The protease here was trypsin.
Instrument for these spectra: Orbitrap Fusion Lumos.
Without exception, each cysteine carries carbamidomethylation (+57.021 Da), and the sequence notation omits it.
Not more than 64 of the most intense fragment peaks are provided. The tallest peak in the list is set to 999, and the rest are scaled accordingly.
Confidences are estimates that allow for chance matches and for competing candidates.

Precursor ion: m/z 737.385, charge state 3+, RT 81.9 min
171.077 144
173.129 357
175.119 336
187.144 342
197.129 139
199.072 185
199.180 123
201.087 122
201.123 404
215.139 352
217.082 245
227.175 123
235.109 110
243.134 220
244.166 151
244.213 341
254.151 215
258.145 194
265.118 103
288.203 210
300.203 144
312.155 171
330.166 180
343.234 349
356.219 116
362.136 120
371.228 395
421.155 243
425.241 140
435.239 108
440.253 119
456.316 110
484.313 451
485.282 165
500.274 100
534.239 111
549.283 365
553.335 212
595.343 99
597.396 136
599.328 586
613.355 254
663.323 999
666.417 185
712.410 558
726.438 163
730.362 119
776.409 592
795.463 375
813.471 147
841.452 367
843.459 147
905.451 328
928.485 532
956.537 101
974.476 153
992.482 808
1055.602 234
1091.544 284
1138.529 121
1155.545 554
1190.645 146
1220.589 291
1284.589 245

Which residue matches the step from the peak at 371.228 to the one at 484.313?
Measured gap 113.085 versus residue mass 113.084: a match to leucine or isoleucine (L/I).

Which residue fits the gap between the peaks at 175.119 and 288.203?
A gap of 113.084 fits leucine or isoleucine (L/I), residue mass 113.084.

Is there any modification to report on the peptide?
Yes; oxidation on M17.

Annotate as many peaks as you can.
int. SI-CO = 173.129 | y1 = 175.119 | a2 = 187.144 | b2-H2O = 197.129 | int. ES-H2O = 199.072 | int. LL-CO = 199.180 | int. SI = 201.123 | b2 = 215.139 | int. ES = 217.082 | int. LL = 227.175 | int. LE = 243.134 | a3 = 244.166 | b3-H2O = 254.151 | int. TGV = 258.145 | y2 = 288.203 | int. LES-H2O = 312.155 | int. LES = 330.166 | a4 = 343.234 | int. LLE = 356.219 | b4 = 371.228 | y3 = 435.239 | a5 = 456.316 | b5 = 484.313 | y4-CH4SO = 485.282 | y4 = 549.283 | b6 = 597.396 | y5-CH4SO = 599.328 | y5 = 663.323 | y6-CH4SO = 712.410 | b7 = 726.438 | y6 = 776.409 | b8-H2O = 795.463 | b8 = 813.471 | y7-CH4SO = 841.452 | y7 = 905.451 | y8-CH4SO = 928.485 | y8-H2O = 974.476 | y8 = 992.482 | b10 = 1055.602 | y9-CH4SO = 1091.544 | y9-NH3 = 1138.529 | y9 = 1155.545 | y10-CH4SO = 1220.589 | y10 = 1284.589

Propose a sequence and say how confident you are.
ITGVLLESIEYSELNNM[Oxidation]LR, 0.99

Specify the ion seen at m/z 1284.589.
Peak m/z 1284.589 -> y10: the last 10 residues (EYSELNNMLR), charge 1+.